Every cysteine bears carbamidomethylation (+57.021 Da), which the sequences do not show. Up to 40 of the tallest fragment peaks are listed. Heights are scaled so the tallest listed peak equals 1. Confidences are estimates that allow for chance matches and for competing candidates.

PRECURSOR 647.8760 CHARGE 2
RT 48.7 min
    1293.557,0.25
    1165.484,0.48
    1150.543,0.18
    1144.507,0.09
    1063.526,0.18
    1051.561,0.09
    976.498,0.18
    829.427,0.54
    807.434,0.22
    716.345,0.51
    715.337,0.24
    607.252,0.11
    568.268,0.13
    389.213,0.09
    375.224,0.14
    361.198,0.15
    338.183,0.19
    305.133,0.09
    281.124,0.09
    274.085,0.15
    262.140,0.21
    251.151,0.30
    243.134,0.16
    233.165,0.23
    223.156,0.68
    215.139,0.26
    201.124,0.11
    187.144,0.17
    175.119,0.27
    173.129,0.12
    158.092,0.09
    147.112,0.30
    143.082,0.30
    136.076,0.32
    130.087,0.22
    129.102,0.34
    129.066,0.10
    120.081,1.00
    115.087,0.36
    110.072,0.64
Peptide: HIQSVIEILDK
Reliability: confident, 99%
PTMs: none | Elemental formula: C58H99N15O18 | Error: +6.3 ppm | Share of listed intensity explained: 31% | Cleavages seen: 5 of 10 | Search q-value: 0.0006 | Source protein: Uncharacterized protein (TPE_0042, S5ZR86) | Position in protein: 23-33 | Observed mass: 1293.737 Da | Stretches of unproven order: H1-I2, Q3-E7
Interpreted peaks: {"223.156": "a2", "110.072": "immonium H", "129.102": "y1-H2O", "251.151": "b2", "147.112": "y1", "807.434": "b7", "130.087": "y1-NH3", "262.140": "y2", "361.198": "b3-H2O", "375.224": "y3"}

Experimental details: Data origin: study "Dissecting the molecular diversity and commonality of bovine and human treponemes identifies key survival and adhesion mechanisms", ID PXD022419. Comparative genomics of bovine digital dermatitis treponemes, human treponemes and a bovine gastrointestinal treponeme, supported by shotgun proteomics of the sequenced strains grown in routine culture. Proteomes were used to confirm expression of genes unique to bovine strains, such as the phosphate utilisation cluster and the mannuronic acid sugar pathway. The sample: organism: Treponema pedis; material: cell pellet. Proteins were proteolysed with trypsin. What were the spectra measured on? Q Exactive.